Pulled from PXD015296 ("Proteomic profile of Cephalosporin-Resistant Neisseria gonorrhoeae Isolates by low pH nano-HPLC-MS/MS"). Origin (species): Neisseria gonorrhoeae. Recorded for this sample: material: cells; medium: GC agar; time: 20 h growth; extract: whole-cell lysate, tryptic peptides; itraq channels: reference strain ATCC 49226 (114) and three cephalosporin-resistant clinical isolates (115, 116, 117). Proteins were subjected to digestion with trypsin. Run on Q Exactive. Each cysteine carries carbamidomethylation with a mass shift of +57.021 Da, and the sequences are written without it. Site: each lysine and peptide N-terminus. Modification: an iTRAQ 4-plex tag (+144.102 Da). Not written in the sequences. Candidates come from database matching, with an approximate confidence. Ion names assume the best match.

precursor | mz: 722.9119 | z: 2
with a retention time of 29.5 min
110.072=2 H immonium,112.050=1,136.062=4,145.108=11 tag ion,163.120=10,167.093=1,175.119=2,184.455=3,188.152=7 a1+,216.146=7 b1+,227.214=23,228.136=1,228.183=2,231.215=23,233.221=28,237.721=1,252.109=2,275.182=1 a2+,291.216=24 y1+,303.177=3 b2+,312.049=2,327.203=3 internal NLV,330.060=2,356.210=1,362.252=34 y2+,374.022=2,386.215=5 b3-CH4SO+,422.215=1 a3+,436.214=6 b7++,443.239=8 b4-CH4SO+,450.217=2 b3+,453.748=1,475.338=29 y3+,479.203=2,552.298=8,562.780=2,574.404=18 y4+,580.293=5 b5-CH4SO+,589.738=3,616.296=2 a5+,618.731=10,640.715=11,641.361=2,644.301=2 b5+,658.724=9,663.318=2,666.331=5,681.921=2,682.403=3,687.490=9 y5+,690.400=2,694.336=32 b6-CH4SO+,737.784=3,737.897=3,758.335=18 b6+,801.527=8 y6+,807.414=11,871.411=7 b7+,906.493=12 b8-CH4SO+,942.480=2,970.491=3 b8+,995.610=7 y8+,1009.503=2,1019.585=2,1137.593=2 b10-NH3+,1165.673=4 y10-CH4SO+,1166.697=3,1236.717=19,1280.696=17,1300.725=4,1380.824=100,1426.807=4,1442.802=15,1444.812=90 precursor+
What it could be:
- ASM(+15.99)GHNLVIAK: 99%
Modifications: oxidation on M3
Error: -1.3 ppm
Share of listed intensity explained: 50%
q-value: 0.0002
Source protein: Outer membrane protein H.8 (P07211)
Measured neutral mass: 1443.809 Da